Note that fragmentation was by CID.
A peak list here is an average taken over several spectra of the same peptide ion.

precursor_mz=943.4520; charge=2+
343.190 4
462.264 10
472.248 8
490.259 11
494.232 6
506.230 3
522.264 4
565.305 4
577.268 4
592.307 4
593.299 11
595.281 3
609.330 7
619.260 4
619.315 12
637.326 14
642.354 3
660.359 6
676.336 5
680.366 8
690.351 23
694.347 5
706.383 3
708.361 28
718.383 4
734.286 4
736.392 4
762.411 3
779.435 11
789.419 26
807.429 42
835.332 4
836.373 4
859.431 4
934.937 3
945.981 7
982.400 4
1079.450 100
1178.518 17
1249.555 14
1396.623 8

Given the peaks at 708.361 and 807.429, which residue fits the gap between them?
The gap equals 99.068 and corresponds to valine (V), which has a residue mass of 99.068.

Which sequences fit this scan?
TLAGFFAVPFTDEEEGR
Confidence: very strong, 99%

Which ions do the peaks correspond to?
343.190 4 b4
462.264 10 a5
472.248 8 b5-H2O
490.259 11 b5
494.232 6 ?
506.230 3 ?
522.264 4 ?
565.305 4 ?
577.268 4 ?
592.307 4 ?
593.299 11 ?
595.281 3 ?
609.330 7 a6
619.260 4 y5
619.315 12 b6-H2O
637.326 14 b6
642.354 3 ?
660.359 6 ?
676.336 5 ?
680.366 8 a7
690.351 23 b7-H2O
694.347 5 ?
706.383 3 ?
708.361 28 b7
718.383 4 ?
734.286 4 y6
736.392 4 ?
762.411 3 ?
779.435 11 a8
789.419 26 b8-H2O
807.429 42 b8
835.332 4 y7
836.373 4 y15^2
859.431 4 ?
934.937 3 ?
945.981 7 ?
982.400 4 y8
1079.450 100 y9
1178.518 17 y10
1249.555 14 y11
1396.623 8 ?

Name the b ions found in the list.
b4, b5, b6, b7 and b8.